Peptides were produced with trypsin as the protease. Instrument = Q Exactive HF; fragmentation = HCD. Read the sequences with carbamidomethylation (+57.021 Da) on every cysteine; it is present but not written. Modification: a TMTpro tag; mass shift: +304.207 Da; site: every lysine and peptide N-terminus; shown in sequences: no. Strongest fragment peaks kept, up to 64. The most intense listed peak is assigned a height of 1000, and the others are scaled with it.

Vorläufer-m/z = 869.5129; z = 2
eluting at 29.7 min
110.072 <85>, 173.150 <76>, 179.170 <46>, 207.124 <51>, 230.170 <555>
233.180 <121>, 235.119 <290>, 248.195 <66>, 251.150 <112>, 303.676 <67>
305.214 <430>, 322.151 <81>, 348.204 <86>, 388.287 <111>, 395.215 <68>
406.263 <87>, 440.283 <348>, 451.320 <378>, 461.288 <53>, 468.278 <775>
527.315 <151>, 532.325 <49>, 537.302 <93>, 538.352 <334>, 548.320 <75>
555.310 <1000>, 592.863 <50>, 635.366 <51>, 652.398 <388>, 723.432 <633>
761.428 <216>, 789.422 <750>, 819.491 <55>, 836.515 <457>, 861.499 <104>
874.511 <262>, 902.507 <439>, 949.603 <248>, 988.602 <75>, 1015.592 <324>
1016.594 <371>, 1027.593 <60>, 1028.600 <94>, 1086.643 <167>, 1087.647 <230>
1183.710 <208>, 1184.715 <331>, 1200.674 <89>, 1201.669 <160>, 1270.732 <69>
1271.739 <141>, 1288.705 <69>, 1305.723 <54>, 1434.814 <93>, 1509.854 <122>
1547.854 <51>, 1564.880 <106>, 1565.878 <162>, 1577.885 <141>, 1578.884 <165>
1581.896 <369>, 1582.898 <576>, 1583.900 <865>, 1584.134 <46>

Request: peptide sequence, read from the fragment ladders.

Neutral mass 1737.011 Da (precursor m/z 869.5129, 2+).

We read the y series from the C-terminus, starting from water plus a proton (19.018):
y1 451.320: +432.302 = K(+304.21)
y2 538.352: +87.032 = S
y3 652.398: +114.046 = N
y4 723.432: +71.034 = A
y5 836.515: +113.083 = L/I
y6 949.603: +113.088 = L/I
y8 1183.710: +234.107 = a gap that may be A + Y, or F + S, or H + P (this step gives no order)
y9 1270.732: +87.022 = S
Interval from the last y ion to the full peptide (MH+): 467.29 = Y with the terminal +304.21

b ladder, read from the N-terminal end, beginning with a proton (1.007):
b1 468.278: +467.271 = Y with the terminal +304.21
b2 555.310: +87.032 = S
b4 789.422: +234.112 = a gap that may be A + Y, or F + S, or H + P (this step gives no order)
b5 902.507: +113.085 = L/I
b6 1015.592: +113.085 = L/I
b8 1200.674: +185.082 = a gap that may be A + N, or G + Q (this step gives no order)
Gap between the last b ion and the whole peptide (MH+, less water): 519.33 = a gap that may be K(+304.21) + S (this step gives no order)

So far the sequence reads YS[234.112 Da]LLANSK, with masses in place of the unread parts. Mass does not tell L from I, so L stands for either.

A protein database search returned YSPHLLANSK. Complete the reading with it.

234.112 Da is PH, whose residues add up to 234.112.
The whole peptide comes to 1737.007 Da, against 1737.011 measured.

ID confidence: confident, 99%
Fragment assignments: 555.310 b2, 468.278 b1, 789.422 b4, 723.432 y4, 836.515 y5, 902.507 b5, 305.214 whole tag, 652.398 y3, 451.320 y1, 1016.594 b6 isotope, 440.283 a1, 538.352 y2, 1015.592 b6, 235.119 int. PH, 874.511 a5, 949.603 y6, 761.428 a4, 1183.710 y8, 527.315 a2, 251.150 int. HL, 537.302 b2-18, 1200.674 b8, 348.204 int. PHL, 110.072 imm(H), 322.151 int. SPH, 1270.732 y9, 819.491 y5-17, 461.288 int. PHLL, 635.366 y3-17, 207.124 int. PH-28, 532.325 int. PHLLA